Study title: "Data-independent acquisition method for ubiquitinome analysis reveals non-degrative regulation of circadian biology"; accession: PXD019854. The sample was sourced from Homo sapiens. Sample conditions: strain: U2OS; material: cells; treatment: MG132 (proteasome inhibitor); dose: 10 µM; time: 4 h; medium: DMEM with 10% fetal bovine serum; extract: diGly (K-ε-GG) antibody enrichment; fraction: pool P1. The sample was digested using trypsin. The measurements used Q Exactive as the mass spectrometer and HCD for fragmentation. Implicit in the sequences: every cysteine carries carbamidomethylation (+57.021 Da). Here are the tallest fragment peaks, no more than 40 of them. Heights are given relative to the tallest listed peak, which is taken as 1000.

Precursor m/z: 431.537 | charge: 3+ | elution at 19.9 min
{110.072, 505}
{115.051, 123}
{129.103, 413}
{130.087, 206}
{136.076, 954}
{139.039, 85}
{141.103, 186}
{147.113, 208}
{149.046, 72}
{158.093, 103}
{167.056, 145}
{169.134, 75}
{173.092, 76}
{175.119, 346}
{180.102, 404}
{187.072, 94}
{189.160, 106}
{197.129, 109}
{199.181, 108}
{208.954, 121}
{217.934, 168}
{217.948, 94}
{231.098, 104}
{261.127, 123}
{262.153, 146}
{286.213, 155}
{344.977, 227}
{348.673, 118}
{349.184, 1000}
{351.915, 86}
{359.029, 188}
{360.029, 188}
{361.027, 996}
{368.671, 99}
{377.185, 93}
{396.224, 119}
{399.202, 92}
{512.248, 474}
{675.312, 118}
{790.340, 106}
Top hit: LM[Oxidation]K[GG]DYYSSR
Confidence in the match: 99%
Chemical formula: C55H85N15O19S
Explained intensity: 38%
Cleavages seen: 7 of 8
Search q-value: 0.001
Protein match: Protein CMSS1 (CMSS1, Q9BQ75)
Precursor neutral mass: 1291.589 Da
Ions assigned: Imm-Y = 136.08 | y1-NH3 = 158.09 | y1 = 175.12 | b2-CH4SO = 197.13 | b2 = 261.13 | y2 = 262.15 | y3 = 349.18 | y4 = 512.25 | y5 = 675.31 | y6 = 790.34